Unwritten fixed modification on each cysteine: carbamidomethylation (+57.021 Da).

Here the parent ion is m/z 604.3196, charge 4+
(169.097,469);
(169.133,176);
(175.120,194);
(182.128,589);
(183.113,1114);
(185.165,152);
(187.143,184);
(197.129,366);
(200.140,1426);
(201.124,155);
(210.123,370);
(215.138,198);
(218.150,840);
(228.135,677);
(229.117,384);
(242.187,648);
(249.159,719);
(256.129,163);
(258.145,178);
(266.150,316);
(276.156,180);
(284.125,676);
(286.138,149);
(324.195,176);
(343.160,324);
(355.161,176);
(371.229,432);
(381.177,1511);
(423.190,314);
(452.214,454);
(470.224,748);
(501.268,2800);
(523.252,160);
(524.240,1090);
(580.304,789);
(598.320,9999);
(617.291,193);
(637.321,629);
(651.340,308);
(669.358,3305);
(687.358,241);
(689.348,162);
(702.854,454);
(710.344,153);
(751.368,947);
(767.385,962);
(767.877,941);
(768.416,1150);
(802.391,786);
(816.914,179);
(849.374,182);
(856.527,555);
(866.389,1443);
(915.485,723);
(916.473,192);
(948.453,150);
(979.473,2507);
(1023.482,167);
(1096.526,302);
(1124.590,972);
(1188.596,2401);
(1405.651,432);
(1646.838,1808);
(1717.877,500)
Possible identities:
- LKEGEVDDHKGPVELVAPPADAK - 0.90
Modifications: none
Elemental formula: C106H172N28O36
Mass error: +0.2 ppm
Explained intensity: 58%
Bond coverage: 10 of 22
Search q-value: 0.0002
Observed mass: 2413.249 Da
What each peak is:
218.150 y2
501.268 y5
598.320 y6
669.358 y7
768.416 y8
242.187 b2
371.229 b3
1023.482 b9
702.854 b13^2+
767.385 b14^2+
1646.838 b15
200.140 y2-H2O
201.124 y2-NH3
580.304 y6-H2O
651.340 y7-H2O
169.097 internal-AP
169.133 internal-PV-CO
197.129 internal-PV
229.117 internal-EV
258.145 internal-KE
266.150 internal-APP
284.125 internal-PAD
286.138 internal-GEV
355.161 internal-PADA
381.177 internal-PPAD
452.214 internal-PPADA

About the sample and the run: The sample is from Verticillium dahliae JR2. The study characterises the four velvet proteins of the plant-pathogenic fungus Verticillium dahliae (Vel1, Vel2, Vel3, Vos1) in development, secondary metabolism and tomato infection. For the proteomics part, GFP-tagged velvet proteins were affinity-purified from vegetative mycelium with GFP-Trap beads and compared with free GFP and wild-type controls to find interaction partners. Recorded for this sample: strain: JR2; material: mycelium; medium: potato dextrose medium; time: 72 h growth; extract: GFP-Trap affinity pull-down. The proteins were cleaved with trypsin. Spectra from Q Exactive HF. Fragment m/z values are singly charged equivalents where a charge could be assigned, and as recorded otherwise.